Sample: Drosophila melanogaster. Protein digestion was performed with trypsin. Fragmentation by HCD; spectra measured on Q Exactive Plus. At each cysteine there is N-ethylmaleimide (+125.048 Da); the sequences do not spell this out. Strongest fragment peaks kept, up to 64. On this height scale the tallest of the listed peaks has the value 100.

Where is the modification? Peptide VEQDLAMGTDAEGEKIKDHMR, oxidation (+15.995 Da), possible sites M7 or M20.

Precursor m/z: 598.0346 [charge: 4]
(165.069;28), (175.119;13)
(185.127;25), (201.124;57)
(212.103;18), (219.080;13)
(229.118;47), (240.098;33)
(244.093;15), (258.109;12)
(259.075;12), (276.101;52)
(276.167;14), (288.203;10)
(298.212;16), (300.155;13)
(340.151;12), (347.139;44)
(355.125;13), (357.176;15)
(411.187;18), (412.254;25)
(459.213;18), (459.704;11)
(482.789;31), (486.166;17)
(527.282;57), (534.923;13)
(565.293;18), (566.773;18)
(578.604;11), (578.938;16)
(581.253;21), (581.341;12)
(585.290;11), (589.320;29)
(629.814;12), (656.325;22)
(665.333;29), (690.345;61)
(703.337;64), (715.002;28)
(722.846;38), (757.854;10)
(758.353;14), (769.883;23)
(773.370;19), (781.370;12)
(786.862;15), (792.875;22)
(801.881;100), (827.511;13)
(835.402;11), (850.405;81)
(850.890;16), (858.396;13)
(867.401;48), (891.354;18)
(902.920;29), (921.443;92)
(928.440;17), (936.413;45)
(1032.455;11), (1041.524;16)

A modification at M20 accounts for y11++ at 665.333, y12++ at 722.846 and y14++ at 801.881, whereas one at M7 does not. The answer is M20, corresponding to VEQDLAMGTDAEGEKIKDHM[Oxidation]R.

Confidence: confident
Annotated peaks: 175.119 = y1+, 459.213 = y3+, 565.293 = y9++, 629.814 = y10++, 665.333 = y11++, 722.846 = y12++, 773.370 = y13++, 801.881 = y14++, 534.923 = y14+++, 867.401 = y15++, 578.604 = y15+++, 902.920 = y16++, 229.118 = b2+, 357.176 = b3+, 585.290 = b5+, 656.325 = b6+, 769.883 = y14-CH4SO++, 792.875 = y14-H2O++, 835.402 = y15-CH4SO++, 858.396 = y15-H2O++, 340.151 = b3-NH3+, 201.124 = a2+, 240.098 = internal-AEG-H2O, 258.109 = internal-AEG, 300.155 = internal-DLA, 578.938 = y15+++ isotope